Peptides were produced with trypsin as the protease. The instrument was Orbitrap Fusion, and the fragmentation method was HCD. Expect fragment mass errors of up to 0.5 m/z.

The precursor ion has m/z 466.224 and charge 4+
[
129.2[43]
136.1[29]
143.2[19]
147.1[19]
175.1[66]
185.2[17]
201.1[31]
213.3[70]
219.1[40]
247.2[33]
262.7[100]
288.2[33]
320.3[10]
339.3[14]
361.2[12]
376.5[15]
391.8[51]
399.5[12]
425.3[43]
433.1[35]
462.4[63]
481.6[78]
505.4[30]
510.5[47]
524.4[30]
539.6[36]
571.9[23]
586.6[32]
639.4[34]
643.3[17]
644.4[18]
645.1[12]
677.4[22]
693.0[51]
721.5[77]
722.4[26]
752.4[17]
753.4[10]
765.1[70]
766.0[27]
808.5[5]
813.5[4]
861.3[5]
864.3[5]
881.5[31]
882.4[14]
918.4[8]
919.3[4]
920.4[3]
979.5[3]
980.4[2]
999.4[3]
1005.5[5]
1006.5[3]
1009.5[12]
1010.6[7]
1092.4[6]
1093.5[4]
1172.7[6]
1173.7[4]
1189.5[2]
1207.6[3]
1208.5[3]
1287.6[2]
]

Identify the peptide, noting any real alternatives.
  MDSSGPDYKELDVHLR	99%

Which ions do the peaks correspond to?
175.1 = y1, 288.2 = y2, 425.3 = y3, 213.3 = y3^2+, 524.4 = y4, 262.7 = y4^2+, 639.4 = y5, 320.3 = y5^2+, 752.4 = y6, 881.5 = y7, 1009.5 = y8, 505.4 = y8^2+, 1172.7 = y9, 586.6 = y9^2+, 391.8 = y9^3+, 1287.6 = y10, 644.4 = y10^2+, 693.0 = y11^2+, 721.5 = y12^2+, 481.6 = y12^3+, 765.1 = y13^2+, 510.5 = y13^3+, 808.5 = y14^2+, 539.6 = y14^3+, 247.2 = b2, 1092.4 = b10-18, 219.1 = a2, 136.1 = immonium Y, 753.4 = y6 isotope, 882.4 = y7 isotope, 1010.6 = y8 isotope, 1093.5 = b10-18 isotope, 1173.7 = y9 isotope

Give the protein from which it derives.
Membrane-associated guanylate kinase, WW and PDZ domain-containing protein 2 (Magi2, Q9WVQ1), residues 766 to 781; number of other genes with the same peptide: 1.

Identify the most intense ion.
The peak at m/z 262.7 belongs to y4^2+, i.e. the last 4 residues (VHLR), charge 2+.

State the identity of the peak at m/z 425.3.
The annotation at m/z 425.3 is y3, which stands for the last 3 residues (HLR), charge 1+.

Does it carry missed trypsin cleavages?
n = 1; after K9.